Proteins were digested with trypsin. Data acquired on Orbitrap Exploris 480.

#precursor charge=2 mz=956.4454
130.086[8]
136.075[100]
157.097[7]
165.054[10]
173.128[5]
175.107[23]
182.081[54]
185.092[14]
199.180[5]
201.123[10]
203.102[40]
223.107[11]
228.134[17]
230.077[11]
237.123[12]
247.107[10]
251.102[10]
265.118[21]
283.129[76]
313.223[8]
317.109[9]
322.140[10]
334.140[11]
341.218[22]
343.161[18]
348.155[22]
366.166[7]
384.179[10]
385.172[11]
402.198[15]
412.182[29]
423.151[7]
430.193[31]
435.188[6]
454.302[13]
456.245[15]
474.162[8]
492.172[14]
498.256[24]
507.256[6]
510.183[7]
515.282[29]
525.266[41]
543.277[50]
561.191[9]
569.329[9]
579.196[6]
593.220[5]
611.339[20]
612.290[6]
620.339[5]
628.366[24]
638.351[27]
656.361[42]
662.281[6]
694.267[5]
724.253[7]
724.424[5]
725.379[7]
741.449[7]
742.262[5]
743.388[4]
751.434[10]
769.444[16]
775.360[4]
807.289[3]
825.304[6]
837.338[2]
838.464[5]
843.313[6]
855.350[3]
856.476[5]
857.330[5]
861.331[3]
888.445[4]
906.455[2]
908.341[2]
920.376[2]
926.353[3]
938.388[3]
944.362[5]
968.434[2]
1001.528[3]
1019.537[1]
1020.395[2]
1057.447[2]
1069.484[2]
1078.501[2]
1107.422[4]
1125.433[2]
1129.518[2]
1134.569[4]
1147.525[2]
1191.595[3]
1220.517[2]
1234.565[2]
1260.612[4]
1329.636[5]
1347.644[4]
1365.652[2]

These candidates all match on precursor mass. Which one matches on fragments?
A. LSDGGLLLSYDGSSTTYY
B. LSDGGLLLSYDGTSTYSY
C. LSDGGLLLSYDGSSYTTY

Chosen: C (LSDGGLLLSYDGSSYTTY). b and y ions that find a matching peak: 11 for A, 10 for B and 13 for C.

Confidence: firm, 99%
Annotation: immonium Y = 136.075, a2 = 173.128, TT-CO internal = 175.107, y1 = 182.081, TT-H2O internal = 185.092, b2 = 201.123, TT internal = 203.102, SY-CO internal = 223.107, GGL internal = 228.134, DGG internal = 230.077, SY internal = 251.102, y2-H2O = 265.118, y2 = 283.129, SDGG internal = 317.109, GGLL internal = 341.218, DGGL internal = 343.161, y3-H2O = 366.166, y3 = 384.179, a5 = 402.198, b5-H2O = 412.182, SYDG internal = 423.151, b5 = 430.193, a6 = 515.282, b6-H2O = 525.266, b6 = 543.277, a7 = 628.366, b7-H2O = 638.351, b7 = 656.361, a8 = 741.449, b8-H2O = 751.434, b8 = 769.444, b9-H2O = 838.464, b9 = 856.476, b10-H2O = 1001.528, b10 = 1019.537, y10-H2O = 1125.433, b11 = 1134.569, b12 = 1191.595, b13-H2O = 1260.612, b14-H2O = 1347.644, b14 = 1365.652